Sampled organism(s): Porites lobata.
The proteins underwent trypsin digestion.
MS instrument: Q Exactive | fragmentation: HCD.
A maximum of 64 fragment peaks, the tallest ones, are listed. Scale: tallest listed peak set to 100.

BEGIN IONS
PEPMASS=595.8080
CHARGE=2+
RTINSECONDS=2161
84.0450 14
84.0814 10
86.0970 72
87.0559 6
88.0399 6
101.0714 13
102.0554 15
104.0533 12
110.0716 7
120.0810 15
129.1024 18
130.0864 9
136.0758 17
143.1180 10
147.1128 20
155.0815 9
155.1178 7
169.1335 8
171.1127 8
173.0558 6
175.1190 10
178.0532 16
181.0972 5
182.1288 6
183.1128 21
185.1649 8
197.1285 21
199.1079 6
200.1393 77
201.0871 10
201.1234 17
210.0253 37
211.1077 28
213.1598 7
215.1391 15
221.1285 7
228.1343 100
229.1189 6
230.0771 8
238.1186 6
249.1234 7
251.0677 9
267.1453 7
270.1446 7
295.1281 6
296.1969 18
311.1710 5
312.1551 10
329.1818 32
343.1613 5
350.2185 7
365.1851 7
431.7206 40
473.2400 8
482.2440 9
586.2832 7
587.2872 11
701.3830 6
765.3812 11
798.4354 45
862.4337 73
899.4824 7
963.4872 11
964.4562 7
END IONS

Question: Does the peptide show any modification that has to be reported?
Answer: Yes. Modification entry: oxidation on M9.

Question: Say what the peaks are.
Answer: 147.1128 = y1, 365.1851 = y3, 765.3812 = y7, 862.4337 = y8, 431.7206 = y8++, 963.4872 = y9, 482.2440 = y9++, 228.1343 = b2, 329.1818 = b3, 129.1024 = y1-H2O, 130.0864 = y1-NH3, 201.1234 = y2-NH3, 701.3830 = y7-CH4SO, 798.4354 = y8-CH4SO, 899.4824 = y9-CH4SO, 473.2400 = y9-H2O++, 211.1077 = b2-NH3, 311.1710 = b3-H2O, 312.1551 = b3-NH3, 87.0559 = a1, 200.1393 = a2, 143.1180 = internal GI-CO, 155.0815 = internal PG, 171.1127 = internal GI, 181.0972 = internal TP-H2O, 197.1285 = internal LT-H2O, 199.1079 = internal TP, 215.1391 = internal LT, 84.0450 = imm(E-H2O), 84.0814 = imm(K-NH3), 86.0970 = imm(L/I), 102.0554 = imm(E), 104.0533 = imm(M)

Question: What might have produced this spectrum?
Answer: NLTPGITEM[Oxidation]AK - 98%